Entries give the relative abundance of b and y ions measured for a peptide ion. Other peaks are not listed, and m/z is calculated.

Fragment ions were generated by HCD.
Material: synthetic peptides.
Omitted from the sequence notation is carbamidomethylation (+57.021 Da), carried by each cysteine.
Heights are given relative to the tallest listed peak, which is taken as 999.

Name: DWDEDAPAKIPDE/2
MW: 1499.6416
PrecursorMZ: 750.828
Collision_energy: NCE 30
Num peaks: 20
148.060 50 y1
263.087 120 y2
302.114 370 b2
360.140 999 y3
385.208 10 y7++
417.140 210 b3
473.224 110 y4
546.183 100 b4
601.319 70 y5
661.210 60 b5
672.356 20 y6
732.247 90 b6
769.409 320 y7
829.300 10 b7
900.337 30 b8
955.473 50 y9
1028.432 30 b9
1084.516 30 y10
1141.516 230 b10
1199.543 70 y11

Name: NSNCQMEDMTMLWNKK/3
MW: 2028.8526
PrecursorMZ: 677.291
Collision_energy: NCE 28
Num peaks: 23
147.113 220 y1
202.082 669 b2
275.208 60 y2
316.125 130 b3
389.251 280 y3
460.755 240 y7++
476.156 60 b4
526.275 100 y8++
575.330 569 y4
583.788 220 y9++
648.310 529 y10++
688.414 500 y5
713.830 949 y11++
777.859 539 y12++
819.455 360 y6
857.875 989 y13++
914.896 999 y14++
920.502 400 y7
958.412 280 y15++
1051.543 120 y8
1166.570 310 y9
1295.612 80 y10
1426.653 200 y11

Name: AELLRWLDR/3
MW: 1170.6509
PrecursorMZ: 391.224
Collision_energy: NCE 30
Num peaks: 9
175.119 250 y1
201.087 130 b2
290.146 50 y2
373.209 60 y5++
403.230 30 y3
429.751 230 y6++
486.293 999 y7++
550.814 400 y8++
589.309 90 y4

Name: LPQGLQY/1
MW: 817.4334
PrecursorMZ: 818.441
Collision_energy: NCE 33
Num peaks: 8
182.081 110 y1
211.144 140 b2
310.140 140 y2
339.203 180 b3
396.224 999 b4
509.308 320 b5
637.367 200 b6
705.357 599 y6

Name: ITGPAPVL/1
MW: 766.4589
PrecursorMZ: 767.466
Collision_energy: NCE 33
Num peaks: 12
215.139 40 b2
231.170 40 y2
272.160 20 b3
328.223 999 y3
369.213 30 b4
399.260 50 y4
440.250 170 b5
496.313 110 y5
537.303 40 b6
553.334 160 y6
636.372 110 b7
654.382 60 y7